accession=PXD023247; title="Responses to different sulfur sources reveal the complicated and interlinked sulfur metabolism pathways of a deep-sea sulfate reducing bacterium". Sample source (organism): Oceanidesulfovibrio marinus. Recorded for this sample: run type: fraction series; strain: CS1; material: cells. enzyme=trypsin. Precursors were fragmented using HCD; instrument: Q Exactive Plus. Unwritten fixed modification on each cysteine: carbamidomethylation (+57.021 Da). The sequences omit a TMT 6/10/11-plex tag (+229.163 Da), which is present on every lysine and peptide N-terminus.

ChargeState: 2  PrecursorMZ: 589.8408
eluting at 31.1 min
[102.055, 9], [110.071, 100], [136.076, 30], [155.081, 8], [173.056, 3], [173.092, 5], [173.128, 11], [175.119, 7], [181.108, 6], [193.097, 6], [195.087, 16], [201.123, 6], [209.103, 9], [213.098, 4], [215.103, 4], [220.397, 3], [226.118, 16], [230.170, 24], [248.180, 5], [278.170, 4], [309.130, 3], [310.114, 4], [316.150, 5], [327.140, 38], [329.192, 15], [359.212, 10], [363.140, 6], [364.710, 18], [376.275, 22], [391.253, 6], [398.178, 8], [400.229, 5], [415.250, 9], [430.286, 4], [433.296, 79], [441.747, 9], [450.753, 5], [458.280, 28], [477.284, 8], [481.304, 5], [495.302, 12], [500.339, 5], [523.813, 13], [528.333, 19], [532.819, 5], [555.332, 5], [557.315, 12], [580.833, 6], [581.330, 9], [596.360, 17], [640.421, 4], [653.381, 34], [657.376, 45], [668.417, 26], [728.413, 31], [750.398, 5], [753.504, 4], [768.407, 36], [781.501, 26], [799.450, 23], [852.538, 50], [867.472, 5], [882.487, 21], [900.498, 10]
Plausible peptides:
- EVPILAHGN [very high]
PTMs: only the fixed ones | Chemical formula: C50[13C]4H88N13[15N]O15 | Calculated mass: 1177.6658 Da | Error: +1.0 ppm | Bonds covered: 8 of 8 | Precursor neutral mass: 1177.667 Da | Cleavage: one end was not made by the enzyme
Annotation: 110.071 -> immonium H, 852.538 -> b6, 327.140 -> y3, 458.280 -> b2, 668.417 -> b4, 781.501 -> b5, 230.170 -> whole tag, 523.813 -> b8++, 495.302 -> b7++, 359.212 -> b1, 581.330 -> precursor-NH3++, 102.055 -> immonium E, 398.178 -> y4, 580.833 -> precursor-H2O++, 555.332 -> b3, 640.421 -> a4, 430.286 -> a2, 753.504 -> a5, 310.114 -> y3-NH3, 309.130 -> y3-H2O, 173.056 -> y2-NH3